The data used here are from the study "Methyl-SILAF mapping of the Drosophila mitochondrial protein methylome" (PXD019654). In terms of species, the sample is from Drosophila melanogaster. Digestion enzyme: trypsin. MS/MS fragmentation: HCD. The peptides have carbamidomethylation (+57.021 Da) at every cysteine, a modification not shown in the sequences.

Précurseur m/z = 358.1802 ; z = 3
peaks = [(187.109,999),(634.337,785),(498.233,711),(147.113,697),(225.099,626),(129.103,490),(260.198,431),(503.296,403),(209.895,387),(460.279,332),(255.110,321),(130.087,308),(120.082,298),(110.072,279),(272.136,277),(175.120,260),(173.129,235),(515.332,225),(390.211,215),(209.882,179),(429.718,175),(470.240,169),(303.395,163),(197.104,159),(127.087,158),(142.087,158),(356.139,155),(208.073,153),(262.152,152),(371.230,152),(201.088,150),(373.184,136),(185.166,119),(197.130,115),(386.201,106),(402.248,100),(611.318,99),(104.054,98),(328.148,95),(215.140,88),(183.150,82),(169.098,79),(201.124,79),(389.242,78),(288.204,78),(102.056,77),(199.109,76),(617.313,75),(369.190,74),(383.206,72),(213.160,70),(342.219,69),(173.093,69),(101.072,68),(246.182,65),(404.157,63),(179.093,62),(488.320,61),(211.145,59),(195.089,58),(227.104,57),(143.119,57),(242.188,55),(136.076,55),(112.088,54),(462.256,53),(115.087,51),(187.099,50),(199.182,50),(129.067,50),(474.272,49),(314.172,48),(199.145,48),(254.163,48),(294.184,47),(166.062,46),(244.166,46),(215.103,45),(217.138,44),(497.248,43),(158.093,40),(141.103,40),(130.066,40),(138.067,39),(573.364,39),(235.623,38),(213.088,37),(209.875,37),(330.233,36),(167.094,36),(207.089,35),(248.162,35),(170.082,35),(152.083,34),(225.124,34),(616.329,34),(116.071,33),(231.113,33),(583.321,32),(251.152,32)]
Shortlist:
1. DVSHMLQSR: secure
Formula: C43H73N15O15S; Bonds covered: 7 of 8; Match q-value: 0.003; Source protein: Aminomethyltransferase (Gcst, Q5BII9); Residues: 77-85; Termini: one end was not made by the enzyme; Residues the ladder does not order: D1-V2
Fragment matches: {"187.109": "a2", "634.337": "y5", "503.296": "y4", "110.072": "immonium H", "175.120": "y1", "390.211": "y3", "429.718": "y7²⁺", "356.139": "internal SHM", "262.152": "y2", "373.184": "y3-NH3", "386.201": "y6²⁺", "104.054": "immonium M", "617.313": "y5-NH3", "101.072": "immonium Q", "112.088": "immonium R-NH3", "215.103": "b2", "158.093": "y1-NH3", "616.329": "y5-H2O"}